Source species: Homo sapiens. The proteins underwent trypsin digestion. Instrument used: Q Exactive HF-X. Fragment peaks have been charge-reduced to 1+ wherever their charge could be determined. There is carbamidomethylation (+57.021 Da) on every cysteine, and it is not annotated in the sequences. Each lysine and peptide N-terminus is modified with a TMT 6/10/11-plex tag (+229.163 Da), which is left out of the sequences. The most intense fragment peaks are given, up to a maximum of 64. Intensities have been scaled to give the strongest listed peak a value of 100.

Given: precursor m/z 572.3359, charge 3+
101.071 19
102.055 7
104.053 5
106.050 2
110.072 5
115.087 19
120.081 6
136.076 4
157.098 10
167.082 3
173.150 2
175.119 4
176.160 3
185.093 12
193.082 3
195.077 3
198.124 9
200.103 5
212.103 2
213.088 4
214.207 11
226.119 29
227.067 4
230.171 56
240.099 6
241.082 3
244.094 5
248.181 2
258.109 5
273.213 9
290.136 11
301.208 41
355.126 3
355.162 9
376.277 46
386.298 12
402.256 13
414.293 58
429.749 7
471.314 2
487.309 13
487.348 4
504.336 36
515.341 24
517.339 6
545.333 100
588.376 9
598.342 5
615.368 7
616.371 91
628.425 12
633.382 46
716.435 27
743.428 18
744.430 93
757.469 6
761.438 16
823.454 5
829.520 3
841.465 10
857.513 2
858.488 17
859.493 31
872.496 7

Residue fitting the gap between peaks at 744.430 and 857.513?
The peaks are 113.083 apart, matching leucine or isoleucine (L/I) with residue mass 113.084.

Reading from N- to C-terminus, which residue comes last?
Lysine (K).

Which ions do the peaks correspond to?
101.071 [imm(Q)]; 102.055 [imm(E)]; 104.053 [imm(M)]; 198.124 [internal PQ-CO]; 200.103 [internal AQ]; 226.119 [internal PQ]; 230.171 [tag ion]; 240.099 [internal QE-H2O]; 258.109 [internal QE]; 273.213 [a_1+]; 301.208 [b_1+]; 355.162 [internal PQE]; 376.277 [y_1+]; 386.298 [a_2+]; 414.293 [b_2+]; 429.749 [y_5++]; 487.309 [y_2-NH3+]; 504.336 [y_2+]; 517.339 [a_3+]; 545.333 [b_3+]; 588.376 [a_4+]; 615.368 [y_3-H2O+]; 616.371 [b_4+]; 633.382 [y_3+]; 716.435 [a_5+]; 743.428 [y_4-H2O+]; 744.430 [b_5+]; 761.438 [y_4+]; 829.520 [a_6+]; 841.465 [y_5-NH3+]; 857.513 [b_6+]; 858.488 [y_5+]

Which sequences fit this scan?
AIMAQLPQEQK (99%)